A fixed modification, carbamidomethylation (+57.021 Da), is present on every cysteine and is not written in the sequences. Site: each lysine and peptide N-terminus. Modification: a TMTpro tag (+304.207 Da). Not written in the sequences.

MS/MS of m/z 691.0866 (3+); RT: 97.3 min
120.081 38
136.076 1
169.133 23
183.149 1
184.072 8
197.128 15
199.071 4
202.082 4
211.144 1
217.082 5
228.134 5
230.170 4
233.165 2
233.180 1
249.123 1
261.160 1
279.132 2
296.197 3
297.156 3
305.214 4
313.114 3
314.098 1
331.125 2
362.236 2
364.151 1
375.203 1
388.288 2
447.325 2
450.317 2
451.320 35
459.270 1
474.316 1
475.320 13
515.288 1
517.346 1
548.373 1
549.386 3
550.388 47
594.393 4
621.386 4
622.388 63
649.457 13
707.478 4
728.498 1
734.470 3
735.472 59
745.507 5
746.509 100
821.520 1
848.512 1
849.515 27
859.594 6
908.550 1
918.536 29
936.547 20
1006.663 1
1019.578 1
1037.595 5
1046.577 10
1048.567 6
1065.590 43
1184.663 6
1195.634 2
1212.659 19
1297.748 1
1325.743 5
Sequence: GLFINSEFLPVVK, secure, 99%
Mods: only the fixed ones
Theoretical neutral mass: 2070.2374 Da
Share of listed intensity explained: 93%
Bond coverage: 12 of 12
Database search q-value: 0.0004
Protein: Anaphase-promoting complex subunit 1 (Anapc1, A6HQ36)
Location: 1837-1849
Order not fixed by the main ion series: none
Assigned peaks: 746.509 -> y4, 622.388 -> b3, 735.472 -> b4, 550.388 -> y2, 1065.590 -> b7, 120.081 -> imm(F), 451.320 -> y1, 918.536 -> b6-H2O, 849.515 -> b5, 169.133 -> PV-CO internal, 936.547 -> b6, 1212.659 -> b8, 197.128 -> PV internal, 649.457 -> y3, 475.320 -> b2, 184.072 -> NS-H2O internal, 1048.567 -> b7-NH3, 859.594 -> y5, 1184.663 -> a8, 228.134 -> IN internal, 1037.595 -> a7, 1325.743 -> b9, 217.082 -> SE internal, 199.071 -> SE-H2O internal, 594.393 -> a3, 305.214 -> whole tag, 707.478 -> a4, 202.082 -> NS internal, 313.114 -> NSE-H2O internal, 296.197 -> PVV internal, 331.125 -> NSE internal, 362.236 -> b1, 1195.634 -> b8-NH3, 233.165 -> LF-CO internal, 447.325 -> a2, 1006.663 -> y6, 211.144 -> LP internal, 908.550 -> a6, 728.498 -> y4-H2O, 821.520 -> a5, 375.203 -> FIN internal, 1297.748 -> a9, 183.149 -> LP-CO internal, 364.151 -> SEF internal, 261.160 -> LF internal

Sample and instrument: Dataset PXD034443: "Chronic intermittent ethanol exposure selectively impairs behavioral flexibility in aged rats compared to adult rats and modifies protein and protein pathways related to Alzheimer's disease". Sample origin: Rattus norvegicus. Sample conditions: material: hippocampus; time: young adult (8 weeks old at start); tmt mix: ethanol gavage and water gavage rats; fraction: 19. The digesting enzyme was trypsin. Spectra from Q Exactive HF.